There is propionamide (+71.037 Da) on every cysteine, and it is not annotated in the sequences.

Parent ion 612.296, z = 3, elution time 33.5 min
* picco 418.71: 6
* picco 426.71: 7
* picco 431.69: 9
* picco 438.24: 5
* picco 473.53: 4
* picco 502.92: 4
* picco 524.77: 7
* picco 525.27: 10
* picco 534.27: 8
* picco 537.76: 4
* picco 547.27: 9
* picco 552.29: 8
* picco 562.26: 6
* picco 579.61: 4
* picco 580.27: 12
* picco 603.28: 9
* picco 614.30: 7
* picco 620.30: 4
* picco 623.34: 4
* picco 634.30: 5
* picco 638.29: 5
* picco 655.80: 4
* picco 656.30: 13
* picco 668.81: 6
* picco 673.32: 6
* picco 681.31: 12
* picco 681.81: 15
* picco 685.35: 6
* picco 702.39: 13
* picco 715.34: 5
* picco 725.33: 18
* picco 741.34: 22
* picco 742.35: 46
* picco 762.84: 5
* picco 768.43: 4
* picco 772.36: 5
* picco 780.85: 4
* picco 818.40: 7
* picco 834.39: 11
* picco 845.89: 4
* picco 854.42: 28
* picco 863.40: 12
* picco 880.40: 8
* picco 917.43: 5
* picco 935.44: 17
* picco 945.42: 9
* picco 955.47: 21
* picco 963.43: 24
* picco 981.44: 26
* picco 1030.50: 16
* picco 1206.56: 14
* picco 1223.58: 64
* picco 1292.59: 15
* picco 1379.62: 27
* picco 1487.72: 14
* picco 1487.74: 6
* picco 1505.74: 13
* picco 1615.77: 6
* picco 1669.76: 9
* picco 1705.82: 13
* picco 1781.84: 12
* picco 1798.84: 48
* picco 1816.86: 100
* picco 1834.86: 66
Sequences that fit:
1. EAEHLYHTLESSYQK 99%
PTMs: none
Formula: C81H119N21O28
Monoisotopic mass: 1833.8533 Da
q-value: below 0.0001
Order not shown by the fragments: A2-E3, H4-L5, Y6-H7, Q14-K15
Fragment ions: 418.71 -> y7-H2O++, 431.69 -> b7-H2O++, 438.24 -> y3+, 525.27 -> y4+, 537.76 -> y9-H2O++, 562.26 -> b5-H2O+, 580.27 -> b5+, 603.28 -> b10-H2O++, 655.80 -> b11++, 725.33 -> b6-H2O+, 741.34 -> y6+, 780.85 -> b13++, 854.42 -> y7+, 880.40 -> b7+, 955.47 -> y8+, 963.43 -> b8-H2O+, 981.44 -> b8+, 1223.58 -> b10+, 1292.59 -> b11-H2O+, 1379.62 -> b12-H2O+, 1487.72 -> y12-H2O+, 1505.74 -> y12+, 1705.82 -> y14+, 1834.86 -> parent+

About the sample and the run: The sample comes from Homo sapiens. Experimental condition: material: cerebral cortex; clinical group: chronic traumatic encephalopathy; extract: sarkosyl-insoluble fraction. The protein sample was treated with trypsin for digestion. Acquired on timsTOF Pro.